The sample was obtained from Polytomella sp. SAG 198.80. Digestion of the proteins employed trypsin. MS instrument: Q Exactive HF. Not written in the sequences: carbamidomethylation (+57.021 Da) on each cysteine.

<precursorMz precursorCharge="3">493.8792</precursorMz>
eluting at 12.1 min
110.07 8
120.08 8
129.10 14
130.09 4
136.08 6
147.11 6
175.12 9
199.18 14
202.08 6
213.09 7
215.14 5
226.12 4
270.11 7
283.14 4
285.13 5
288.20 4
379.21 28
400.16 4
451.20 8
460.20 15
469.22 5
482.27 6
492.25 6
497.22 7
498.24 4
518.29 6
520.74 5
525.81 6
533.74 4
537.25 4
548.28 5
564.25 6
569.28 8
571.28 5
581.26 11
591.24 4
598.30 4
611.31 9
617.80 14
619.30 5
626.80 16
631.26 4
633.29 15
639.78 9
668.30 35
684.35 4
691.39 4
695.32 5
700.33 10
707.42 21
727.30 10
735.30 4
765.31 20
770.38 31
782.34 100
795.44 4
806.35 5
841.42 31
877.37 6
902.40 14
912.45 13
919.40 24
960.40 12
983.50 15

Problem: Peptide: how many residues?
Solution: 13 amino acid residues.

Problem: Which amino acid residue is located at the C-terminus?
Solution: Arginine, written R.

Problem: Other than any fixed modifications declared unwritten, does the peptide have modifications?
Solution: Modifications to report: none.

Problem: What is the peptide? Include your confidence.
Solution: SNPDFHNSSDFGR
Confidence in the match: 0.99

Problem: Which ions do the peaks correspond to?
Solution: 110.07: Imm-H, 120.08: Imm-F, 175.12: y1, 202.08: b2, 213.09: int. PD, 285.13: int. FH, 379.21: y3, 451.20: y8-H2O++, 460.20: y8++, 533.74: y9++, 581.26: y5, 631.26: y11-NH3++, 639.78: y11++, 668.30: y6, 765.31: y7-NH3, 782.34: y7, 919.40: y8

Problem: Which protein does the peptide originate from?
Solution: Uncharacterized protein (PPAR00522_LOCUS17921, A0A7S0VBQ4, Polytomella parva), residues 212 to 224.

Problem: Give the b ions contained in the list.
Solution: b2.

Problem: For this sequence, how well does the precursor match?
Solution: The computed m/z is 493.8798; the error is therefore -1.1 ppm.